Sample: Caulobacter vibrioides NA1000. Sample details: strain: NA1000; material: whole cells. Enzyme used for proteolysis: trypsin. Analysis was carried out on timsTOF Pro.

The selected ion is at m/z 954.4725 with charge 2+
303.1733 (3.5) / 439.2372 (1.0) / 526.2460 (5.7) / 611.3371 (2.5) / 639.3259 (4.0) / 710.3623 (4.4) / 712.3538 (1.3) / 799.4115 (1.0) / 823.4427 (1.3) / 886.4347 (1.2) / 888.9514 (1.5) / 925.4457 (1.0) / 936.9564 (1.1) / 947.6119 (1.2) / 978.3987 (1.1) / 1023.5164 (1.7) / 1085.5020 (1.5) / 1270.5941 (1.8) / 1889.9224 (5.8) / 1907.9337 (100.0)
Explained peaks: y2 (303.1733), y10 (1085.5020), y17^2+ (888.9514), b5 (526.2460), b6 (639.3259), b7 (710.3623), b8 (823.4427), b10 (1023.5164), p (1907.9337)
What it could be:
- MGVTHLALEASSHGVDQR | probable
Mods: none
Calculated mass: 1906.9319 Da
Error: -0.8 ppm
Share of listed intensity explained: 87%
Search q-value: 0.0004
Protein match: UDP-N-acetylmuramoyl-L-alanyl-D-glutamate--2,6-diaminopimelate ligase (murE, Q9A595)
Position in protein: 169-186
Protein's organism: Caulobacter vibrioides